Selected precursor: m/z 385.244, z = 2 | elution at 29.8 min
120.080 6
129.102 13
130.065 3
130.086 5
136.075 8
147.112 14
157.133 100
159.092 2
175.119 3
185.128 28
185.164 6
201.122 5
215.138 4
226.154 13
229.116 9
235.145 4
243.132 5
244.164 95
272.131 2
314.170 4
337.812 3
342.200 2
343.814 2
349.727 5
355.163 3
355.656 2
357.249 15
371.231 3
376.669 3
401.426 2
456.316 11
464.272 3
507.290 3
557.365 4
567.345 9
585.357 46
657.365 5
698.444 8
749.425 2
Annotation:
  147.11 y1
  244.16 y2
  357.25 y3
  456.32 y4
  585.36 y5
  698.44 y6
  349.73 y6++
  185.13 b2
  314.17 b3
  129.10 y1-H2O
  130.09 y1-NH3
  226.15 y2-H2O
  567.35 y5-H2O
  157.13 a2
  201.12 internal EV-CO
  215.14 internal LE-CO
  229.12 internal EV
  243.13 internal LE
  342.20 internal LEV
First choice: ALEVLPK [0.99]
Mods: none | Theoretical neutral mass: 768.4745 Da | Cleavages seen: 6 of 6 | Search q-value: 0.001

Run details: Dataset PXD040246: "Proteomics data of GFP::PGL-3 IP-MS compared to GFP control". Material from Caenorhabditis elegans was analysed. The sample: material: embryos; treatment: heat stress (26 °C); extract: GFP-Trap immunoprecipitation. The digest was prepared with trypsin. Setup: Orbitrap Exploris 480, HCD.